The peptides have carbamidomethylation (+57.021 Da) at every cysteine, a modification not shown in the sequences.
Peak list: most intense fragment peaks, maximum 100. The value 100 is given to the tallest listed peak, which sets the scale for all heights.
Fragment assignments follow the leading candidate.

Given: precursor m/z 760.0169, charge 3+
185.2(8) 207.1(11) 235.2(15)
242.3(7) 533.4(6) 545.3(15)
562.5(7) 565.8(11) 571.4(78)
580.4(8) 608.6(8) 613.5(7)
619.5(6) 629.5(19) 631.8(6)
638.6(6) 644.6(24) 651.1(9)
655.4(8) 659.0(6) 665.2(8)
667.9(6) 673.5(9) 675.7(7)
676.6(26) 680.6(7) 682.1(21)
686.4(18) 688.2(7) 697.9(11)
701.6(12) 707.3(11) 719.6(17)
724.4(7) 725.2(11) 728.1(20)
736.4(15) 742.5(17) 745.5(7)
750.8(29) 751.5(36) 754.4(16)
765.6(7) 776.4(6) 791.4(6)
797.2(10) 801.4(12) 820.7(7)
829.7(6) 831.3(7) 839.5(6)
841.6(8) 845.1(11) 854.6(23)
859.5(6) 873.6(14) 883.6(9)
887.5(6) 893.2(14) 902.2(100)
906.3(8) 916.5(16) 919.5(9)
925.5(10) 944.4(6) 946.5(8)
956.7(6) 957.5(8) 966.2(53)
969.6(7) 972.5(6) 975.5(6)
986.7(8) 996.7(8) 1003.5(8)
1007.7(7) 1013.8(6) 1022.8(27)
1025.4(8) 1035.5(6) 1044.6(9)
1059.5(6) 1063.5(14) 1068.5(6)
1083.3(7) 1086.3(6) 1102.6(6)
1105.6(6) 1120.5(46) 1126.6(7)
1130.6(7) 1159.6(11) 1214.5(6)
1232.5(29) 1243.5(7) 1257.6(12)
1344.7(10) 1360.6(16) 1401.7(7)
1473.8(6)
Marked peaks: 571.4 y(5), 686.4 y(6), 801.4 y(7), 1063.5 y(9), 1120.5 y(10), 1257.6 y(11), 629.5 y(11)++, 1401.7 y(13), 701.6 y(13)++, 765.6 y(14)++, 873.6 y(16)++, 902.2 y(17)++, 966.2 y(18)++, 644.6 y(18)+++, 1022.8 y(19)++, 736.4 y(20)+++, 235.2 b(2), 533.4 b(5), 608.6 b(12)++, 682.1 b(13)++, 797.2 b(15)++, 854.6 b(16)++, 859.5 b(8)-H2O, 1003.5 b(10)-H2O, 207.1 a(2), 916.5 y(8) or b(9)-H2O, 1344.7 y(12) or b(13)-H2O, 754.4 prec-H2O+++
Matches:
1) AYLKGSEQGSHGFDDDPAVER - 99%
Modified residues: none | Monoisotopic mass: 2277.0298 Da | Precursor error: -0.4 ppm | Explained intensity: 47% | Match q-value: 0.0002

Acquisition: Sample details: run type: fraction series; organism: Candidatus Nanohaloarchaeum antarcticus with Halorubrum lacusprofundi (enrichment co-culture); material: cells (whole cell protein extract); extract: SDS-PAGE gel slice, in-gel trypsin digest; fraction: gel slice below 52 kDa. Enzymatic digestion was performed using trypsin. Instrument = Orbitrap Fusion Lumos. MS2 resolution: low (0.5 m/z tolerance).